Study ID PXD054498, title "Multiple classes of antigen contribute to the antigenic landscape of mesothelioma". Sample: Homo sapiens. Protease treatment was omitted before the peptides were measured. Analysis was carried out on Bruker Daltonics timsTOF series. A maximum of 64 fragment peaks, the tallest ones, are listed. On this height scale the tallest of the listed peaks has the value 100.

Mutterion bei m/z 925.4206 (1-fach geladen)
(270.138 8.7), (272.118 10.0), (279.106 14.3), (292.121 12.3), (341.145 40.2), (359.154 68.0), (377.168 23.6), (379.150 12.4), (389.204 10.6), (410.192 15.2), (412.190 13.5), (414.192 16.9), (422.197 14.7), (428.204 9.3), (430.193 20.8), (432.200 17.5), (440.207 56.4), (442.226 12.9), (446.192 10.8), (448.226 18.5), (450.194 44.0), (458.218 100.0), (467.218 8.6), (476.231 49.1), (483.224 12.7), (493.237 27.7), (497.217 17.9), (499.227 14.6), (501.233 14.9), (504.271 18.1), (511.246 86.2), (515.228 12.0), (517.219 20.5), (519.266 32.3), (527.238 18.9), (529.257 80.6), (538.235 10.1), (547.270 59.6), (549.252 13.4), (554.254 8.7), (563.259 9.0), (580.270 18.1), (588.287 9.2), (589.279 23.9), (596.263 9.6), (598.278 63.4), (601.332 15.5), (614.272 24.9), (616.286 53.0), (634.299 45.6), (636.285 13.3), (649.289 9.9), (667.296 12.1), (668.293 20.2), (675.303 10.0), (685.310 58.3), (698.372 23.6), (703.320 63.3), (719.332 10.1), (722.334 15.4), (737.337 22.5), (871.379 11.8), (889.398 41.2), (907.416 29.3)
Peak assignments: y2 = 292.12 | y3 = 379.15 | y4 = 450.19 | y5 = 549.25 | y6 = 636.29 | y7 = 737.34 | b4 = 377.17 | b5 = 476.23 | b6 = 547.27 | b7 = 634.30 | y4-H2O = 432.20 | y7-H2O = 719.33 | b4-H2O = 359.15 | b5-H2O = 458.22 | b6-H2O = 529.26 | b7-H2O = 616.29 | b8-H2O = 703.32 | a6 = 519.27 | prec-H2O = 907.42 | int TTSV = 389.20
Best candidate: STTSVASSW
Reliability: secure, 99%
Modifications: none | Formula: C39H60N10O16 | Calculated mass: 924.4189 Da | Precursor mass error: -6.0 ppm | Matched intensity: 46% | Bond coverage: 6 of 8 | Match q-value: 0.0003